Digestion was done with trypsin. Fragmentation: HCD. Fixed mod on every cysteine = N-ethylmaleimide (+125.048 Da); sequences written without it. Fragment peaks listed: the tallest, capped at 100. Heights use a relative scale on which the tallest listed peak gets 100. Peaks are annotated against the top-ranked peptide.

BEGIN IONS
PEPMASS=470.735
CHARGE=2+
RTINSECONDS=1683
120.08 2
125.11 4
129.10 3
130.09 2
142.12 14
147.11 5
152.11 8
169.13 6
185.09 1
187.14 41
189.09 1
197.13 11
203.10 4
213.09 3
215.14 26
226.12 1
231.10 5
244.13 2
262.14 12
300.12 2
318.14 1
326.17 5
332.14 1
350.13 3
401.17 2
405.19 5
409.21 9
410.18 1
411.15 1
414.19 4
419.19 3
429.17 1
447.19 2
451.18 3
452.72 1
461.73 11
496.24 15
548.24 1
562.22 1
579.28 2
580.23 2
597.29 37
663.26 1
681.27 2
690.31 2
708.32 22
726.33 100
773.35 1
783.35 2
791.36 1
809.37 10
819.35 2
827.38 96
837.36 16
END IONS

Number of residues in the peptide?
Its length is 8 residues.

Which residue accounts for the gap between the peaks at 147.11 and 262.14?
Gap: 115.03 | Match: aspartate (D) | Residue mass: 115.03

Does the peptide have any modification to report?
None to report.

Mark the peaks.
726.33 (y6), 827.38 (y7), 187.14 (a2), 597.29 (y5), 215.14 (b2), 708.32 (y6-H2O), 496.24 (y4), 262.14 (y2), 197.13 (b2-H2O), 461.73 (p-H2O++), 809.37 (y7-H2O), 409.21 (y3), 231.10 (int(TE)), 147.11 (y1), 326.17 (b3-H2O), 405.19 (y7-H2O++), 414.19 (y7++), 203.10 (int(TE-CO)), 213.09 (int(TE-H2O)), 129.10 (y1-H2O), 451.18 (int(TSFD)), 350.13 (int(SFD)), 120.08 (imm F), 130.09 (y1-NH3), 579.28 (y5-H2O), 244.13 (y2-H2O), 332.14 (int(TET)), 189.09 (int(TS))

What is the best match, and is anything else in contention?
LTETSFDK, firm, 99%

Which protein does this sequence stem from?
Translationally-controlled tumor protein homolog (RHTO0S_02e09934g, A0A061AIT3, Rhodotorula toruloides), residues 73 to 80; number of other genes with the same peptide: 1.